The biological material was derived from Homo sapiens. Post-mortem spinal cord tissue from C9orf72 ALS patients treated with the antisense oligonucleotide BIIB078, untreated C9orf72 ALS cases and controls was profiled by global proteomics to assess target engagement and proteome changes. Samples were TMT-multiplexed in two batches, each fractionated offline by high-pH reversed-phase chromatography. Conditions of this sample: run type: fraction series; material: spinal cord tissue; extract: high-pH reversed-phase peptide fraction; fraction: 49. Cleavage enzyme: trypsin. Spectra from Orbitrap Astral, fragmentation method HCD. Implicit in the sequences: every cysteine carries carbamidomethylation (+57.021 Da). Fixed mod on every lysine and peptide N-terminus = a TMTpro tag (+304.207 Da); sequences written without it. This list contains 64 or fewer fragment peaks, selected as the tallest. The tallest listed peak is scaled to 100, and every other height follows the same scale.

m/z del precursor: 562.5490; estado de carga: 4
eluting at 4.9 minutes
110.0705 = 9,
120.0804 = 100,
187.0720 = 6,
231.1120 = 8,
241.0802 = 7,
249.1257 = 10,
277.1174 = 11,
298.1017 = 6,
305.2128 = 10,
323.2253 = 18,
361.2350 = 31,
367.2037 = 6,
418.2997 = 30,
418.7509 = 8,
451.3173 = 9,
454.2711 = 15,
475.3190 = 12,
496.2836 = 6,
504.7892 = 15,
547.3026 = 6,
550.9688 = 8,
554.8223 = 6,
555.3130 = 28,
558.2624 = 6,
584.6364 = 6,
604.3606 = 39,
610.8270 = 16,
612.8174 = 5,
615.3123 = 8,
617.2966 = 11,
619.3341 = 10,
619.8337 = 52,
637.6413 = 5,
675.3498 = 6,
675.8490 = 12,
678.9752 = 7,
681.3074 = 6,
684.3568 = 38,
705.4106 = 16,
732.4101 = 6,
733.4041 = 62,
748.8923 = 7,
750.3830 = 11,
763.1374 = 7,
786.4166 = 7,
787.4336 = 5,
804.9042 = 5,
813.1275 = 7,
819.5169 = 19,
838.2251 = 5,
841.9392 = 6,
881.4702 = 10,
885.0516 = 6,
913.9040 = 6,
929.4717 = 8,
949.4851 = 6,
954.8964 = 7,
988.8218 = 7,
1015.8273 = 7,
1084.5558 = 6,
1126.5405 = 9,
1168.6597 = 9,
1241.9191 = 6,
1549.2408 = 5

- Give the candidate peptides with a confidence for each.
  LGQ(deam)EFEETTADNRK
Assignment confidence: 99%

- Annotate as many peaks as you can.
  120.08 immonium F
187.07 int GQ(deam)
277.12 int EF
305.21 whole tag
361.24 y3++
418.30 b1+
418.75 y4++
451.32 y1+
454.27 y5++
475.32 b2+
496.28 y6-NH3++
504.79 y6++
555.31 y7++
604.36 b3+
610.83 y8-H2O++
619.83 y8++
675.35 y9-H2O++
675.85 y9-NH3++
684.36 y9++
705.41 a4+
733.40 b4+
748.89 y10-H2O++

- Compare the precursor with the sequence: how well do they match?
  From the calculated m/z, 562.5492, an error of -0.3 ppm follows.

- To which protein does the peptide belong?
  Myelin P2 protein (PMP2, P02689), residues 67 to 80.

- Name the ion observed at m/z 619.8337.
  The peak at m/z 619.8337 is y8++: the last 8 residues (ETTADNRK), charge 2+.